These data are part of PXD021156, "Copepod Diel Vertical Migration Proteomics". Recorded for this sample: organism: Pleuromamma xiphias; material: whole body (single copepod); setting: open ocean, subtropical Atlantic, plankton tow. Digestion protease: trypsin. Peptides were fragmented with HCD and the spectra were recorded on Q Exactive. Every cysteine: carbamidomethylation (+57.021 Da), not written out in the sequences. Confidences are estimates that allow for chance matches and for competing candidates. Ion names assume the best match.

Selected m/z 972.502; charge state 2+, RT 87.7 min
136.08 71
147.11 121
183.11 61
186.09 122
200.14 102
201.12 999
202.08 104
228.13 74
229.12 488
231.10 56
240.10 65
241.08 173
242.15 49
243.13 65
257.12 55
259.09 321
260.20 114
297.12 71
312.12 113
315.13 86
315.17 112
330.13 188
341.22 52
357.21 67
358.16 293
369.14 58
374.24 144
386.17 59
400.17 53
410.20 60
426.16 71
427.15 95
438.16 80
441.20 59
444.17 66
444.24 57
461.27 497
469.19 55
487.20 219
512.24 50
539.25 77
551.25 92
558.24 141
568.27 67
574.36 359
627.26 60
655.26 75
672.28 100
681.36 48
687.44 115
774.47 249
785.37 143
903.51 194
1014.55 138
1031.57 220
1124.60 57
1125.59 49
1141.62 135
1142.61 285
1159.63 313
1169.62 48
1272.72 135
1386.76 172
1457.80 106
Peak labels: 147.11 y1+, 186.09 internal AN, 200.14 internal NI-CO, 201.12 a2+, 202.08 internal SN, 228.13 internal NI, 229.12 b2+, 231.10 internal EE-CO, 241.08 internal EE-H2O, 242.15 internal IQ, 243.13 internal IE, 257.12 internal QQ, 259.09 internal EE, 260.20 y2+, 297.12 internal EAN-H2O, 312.12 internal EEA-H2O, 315.13 internal EAN, 315.17 internal LSN, 330.13 internal EEA, 357.21 y3-NH3+, 358.16 b3+, 374.24 y3+, 386.17 internal QQE, 444.17 internal EEAN, 444.24 y4-NH3+, 461.27 y4+, 469.19 b4-H2O+, 487.20 b4+, 558.24 b5+, 574.36 y5+, 655.26 b6-NH3+, 672.28 b6+, 687.44 y6+, 774.47 y7+, 785.37 b7+, 903.51 y8+, 1014.55 y9-NH3+, 1031.57 y9+, 1141.62 y10-H2O+, 1142.61 y10-NH3+, 1159.63 y10+, 1272.72 y11+, 1386.76 y12+, 1457.80 y13+
Candidates:
#1 DIEEANIQQESILSNLK, probability 99%
Modifications: none
Cleavages seen: 15 of 16
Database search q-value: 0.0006
Stretches of unproven order: D1-I2